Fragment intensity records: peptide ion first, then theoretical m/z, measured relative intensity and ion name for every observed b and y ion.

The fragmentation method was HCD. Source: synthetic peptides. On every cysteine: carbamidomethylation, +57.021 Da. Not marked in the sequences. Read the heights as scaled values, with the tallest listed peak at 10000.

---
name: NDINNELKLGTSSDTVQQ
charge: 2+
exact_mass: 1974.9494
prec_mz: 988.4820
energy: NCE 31
mz: [147.076, 230.077, 275.135, 343.161, 374.203, 457.204, 475.251, 571.247, 677.310, 700.290, 751.360, 764.342, 801.884, 813.374, 851.418, 922.411, 941.469, 1035.495, 1054.553, 1111.574, 1163.590, 1212.622, 1276.674, 1299.654, 1405.717, 1501.713, 1519.760, 1602.761, 1633.803, 1701.829]
intensity: [3152, 4592, 10000, 4763, 1038, 1234, 497, 992, 356, 4150, 1236, 522, 2094, 2043, 157, 858, 1058, 1097, 4119, 1226, 2457, 1182, 1541, 436, 477, 847, 507, 432, 544, 887]
ann: ["y1", "b2", "y2", "b3", "y3", "b4", "y4", "b5", "y6", "b6", "b14^2", "y7", "b15^2", "b7", "b16^2", "y9", "b8", "y10", "b9", "b10", "y11", "b11", "y12", "b12", "y13", "b14", "y14", "b15", "y15", "b16"]

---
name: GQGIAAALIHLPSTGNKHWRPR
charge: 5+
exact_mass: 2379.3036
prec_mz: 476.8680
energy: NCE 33
mz: [175.119, 186.087, 243.109, 272.172, 307.680, 376.209, 445.906, 497.278, 525.789, 529.287, 566.982, 576.313, 604.676, 614.352, 619.829, 628.355, 652.034, 668.355, 675.713, 724.897, 751.410, 751.411, 793.427, 849.969, 906.511, 1335.703]
intensity: [306, 1652, 572, 288, 89, 311, 673, 211, 611, 1458, 598, 490, 625, 268, 751, 1094, 930, 10000, 1279, 2932, 144, 144, 3174, 1124, 226, 162]
ann: ["y1", "b2", "b3", "y2", "y4^2", "y5^2", "y11^3", "y7^2", "y8^2", "y13^3", "y14^3", "y9^2", "y15^3", "y4", "y10^2", "y16^3", "y17^3", "y11^2", "y18^3", "y12^2", "b16^2", "y5", "y13^2", "y14^2", "y15^2", "y11"]

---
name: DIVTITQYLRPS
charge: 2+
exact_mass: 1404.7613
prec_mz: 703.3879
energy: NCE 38
mz: [203.103, 229.118, 328.187, 359.204, 429.234, 472.288, 635.351, 763.410, 864.457, 977.541, 1078.589, 1177.658, 1203.673]
intensity: [3040, 10000, 2354, 2356, 1348, 1536, 1876, 2834, 9238, 3657, 6694, 1976, 649]
ann: ["y2", "b2", "b3", "y3", "b4", "y4", "y5", "y6", "y7", "y8", "y9", "y10", "b10"]

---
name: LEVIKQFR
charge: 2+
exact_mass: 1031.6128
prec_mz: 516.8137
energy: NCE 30
mz: [175.119, 243.134, 289.674, 322.187, 342.202, 346.216, 395.750, 450.246, 455.286, 460.272, 578.341, 691.425, 711.440, 790.493, 919.536]
intensity: [867, 10000, 892, 781, 4231, 1216, 6108, 3433, 260, 4324, 7852, 7354, 120, 6973, 1415]
ann: ["y1", "b2", "y4^2", "y2", "b3", "y5^2", "y6^2", "y3", "b4", "y7^2", "y4", "y5", "b6", "y6", "y7"]

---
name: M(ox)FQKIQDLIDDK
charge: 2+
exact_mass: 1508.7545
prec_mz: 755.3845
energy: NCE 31
mz: [147.113, 262.140, 295.111, 377.167, 423.170, 454.221, 490.251, 510.763, 544.303, 551.265, 603.335, 608.333, 664.349, 681.867, 718.362, 792.407, 846.420, 907.434, 959.504, 1020.518, 1087.599, 1133.602, 1215.658, 1248.629, 1362.726, 1363.656]
intensity: [3611, 10000, 2283, 7725, 4426, 1252, 2629, 533, 903, 1094, 4146, 808, 2856, 1063, 2351, 1006, 3352, 2798, 6265, 1377, 4758, 1000, 1654, 1492, 209, 638]
ann: ["y1", "y2", "b2", "y3", "b3", "b7^2", "y4", "b8^2", "y9^2", "b4", "y5", "y10^2", "b5", "y11^2", "y6", "b6", "y7", "b7", "y8", "b8", "y9", "b9", "y10", "b10", "y11", "b11"]

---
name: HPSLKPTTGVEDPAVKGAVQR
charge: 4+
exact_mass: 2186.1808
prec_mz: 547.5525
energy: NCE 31
mz: [175.119, 235.119, 303.178, 309.191, 322.151, 329.703, 330.695, 379.238, 381.219, 402.246, 414.756, 431.743, 435.235, 453.902, 460.253, 463.283, 473.283, 509.788, 520.796, 530.305, 542.293, 572.309, 574.309, 584.992, 585.317, 631.822, 634.852, 651.697, 658.399, 663.362, 680.349, 684.048, 713.886, 715.867, 757.468, 761.430, 764.410, 765.402, 812.936, 876.984, 925.558, 1040.585, 1147.611, 1169.627]
intensity: [404, 2108, 107, 33, 61, 891, 185, 517, 190, 196, 341, 108, 222, 78, 104, 10000, 307, 205, 264, 3853, 446, 70, 461, 170, 577, 2490, 198, 179, 1781, 833, 160, 1348, 800, 685, 688, 39, 295, 280, 1198, 104, 412, 88, 36, 74]
ann: ["y1", "b2", "y2", "y9^3", "b3", "y6^2", "b6^2", "y7^2", "b7^2", "y3", "y8^2", "b8^2", "b4", "b13^3", "b9^2", "y9^2", "y4", "b10^2", "y10^2", "y5", "y16^3", "b17^3", "b11^2", "y17^3", "y11^2", "b12^2", "y12^2", "y19^3", "y6", "y13^2", "b13^2", "y20^3", "y14^2", "b14^2", "y7", "b7", "y15^2", "b15^2", "y16^2", "y17^2", "y9", "y10", "b11", "y11"]

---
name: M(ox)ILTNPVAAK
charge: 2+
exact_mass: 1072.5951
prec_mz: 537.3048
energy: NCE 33
mz: [147.113, 218.150, 243.158, 261.127, 289.187, 374.211, 485.308, 589.301, 599.351, 700.399, 813.483, 926.567]
intensity: [3901, 2115, 268, 3938, 2612, 2766, 5728, 363, 1986, 6738, 10000, 1010]
ann: ["y1", "y2", "y5^2", "b2", "y3", "b3", "y5", "b5", "y6", "y7", "y8", "y9"]

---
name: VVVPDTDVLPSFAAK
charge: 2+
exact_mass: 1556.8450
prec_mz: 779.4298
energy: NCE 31
mz: [147.113, 199.144, 298.213, 474.263, 620.340, 630.827, 680.361, 733.424, 832.493, 947.520, 1048.567, 1163.594, 1260.647]
intensity: [1982, 10000, 1095, 706, 5220, 6621, 2087, 2230, 1327, 789, 1913, 1187, 6318]
ann: ["y1", "b2", "b3", "y9^2", "y6", "y12^2", "y13^2", "y7", "y8", "y9", "y10", "y11", "y12"]

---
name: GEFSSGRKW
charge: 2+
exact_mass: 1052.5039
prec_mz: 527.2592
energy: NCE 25
mz: [187.071, 205.097, 317.177, 333.192, 334.140, 360.693, 421.172, 425.214, 434.227, 489.293, 498.749, 508.204, 546.315, 633.347, 720.379, 849.421, 867.447]
intensity: [2271, 561, 189, 194, 991, 1177, 407, 551, 10000, 85, 684, 67, 1198, 2247, 3843, 732, 2390]
ann: ["b2", "y1", "y5^2", "y2", "b3", "y6^2", "b4", "b8^2", "y7^2", "y3", "y8^2", "b5", "y4", "y5", "y6", "b8", "y7"]